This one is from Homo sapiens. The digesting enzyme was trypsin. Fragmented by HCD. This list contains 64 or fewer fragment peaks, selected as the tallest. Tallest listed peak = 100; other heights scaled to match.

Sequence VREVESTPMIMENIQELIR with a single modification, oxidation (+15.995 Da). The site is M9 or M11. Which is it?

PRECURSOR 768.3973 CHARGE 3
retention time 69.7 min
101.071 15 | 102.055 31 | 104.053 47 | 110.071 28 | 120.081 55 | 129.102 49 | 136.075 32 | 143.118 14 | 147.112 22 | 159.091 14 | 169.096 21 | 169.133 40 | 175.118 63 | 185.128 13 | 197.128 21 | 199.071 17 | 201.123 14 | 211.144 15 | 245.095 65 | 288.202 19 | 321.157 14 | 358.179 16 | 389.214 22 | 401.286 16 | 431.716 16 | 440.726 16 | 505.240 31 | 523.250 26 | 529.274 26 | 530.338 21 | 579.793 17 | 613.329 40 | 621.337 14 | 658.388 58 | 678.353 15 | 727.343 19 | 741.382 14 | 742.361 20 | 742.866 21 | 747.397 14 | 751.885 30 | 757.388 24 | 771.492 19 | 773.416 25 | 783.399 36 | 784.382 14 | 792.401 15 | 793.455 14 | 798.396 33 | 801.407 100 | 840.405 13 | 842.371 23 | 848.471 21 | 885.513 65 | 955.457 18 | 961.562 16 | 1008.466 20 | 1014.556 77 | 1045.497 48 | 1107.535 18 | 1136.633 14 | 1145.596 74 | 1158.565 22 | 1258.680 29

A modification at M9 accounts for b9 at 1045.497, y9 at 1145.596 and y10 at 1258.680, whereas one at M11 does not. The position is M9, as in VREVESTPM[Oxidation]IMENIQELIR.

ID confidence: 99%
Identified fragments: 175.118 y1, 288.202 y2, 401.286 y3, 658.388 y5, 885.513 y7, 1014.556 y8, 1145.596 y9, 1258.680 y10, 751.885 y12²⁺, 613.329 b5, 801.407 b7, 1045.497 b9, 523.250 b9²⁺, 579.793 b10²⁺, 120.081 b2-NH3²⁺, 783.399 b7-H2O, 784.382 b7-NH3, 440.726 b8-H2O²⁺, 773.416 a7, 245.095 internal-PM[Oxidation], 358.179 internal-PM[Oxidation]I, 101.071 Q immonium, 102.055 E immonium, 104.053 M immonium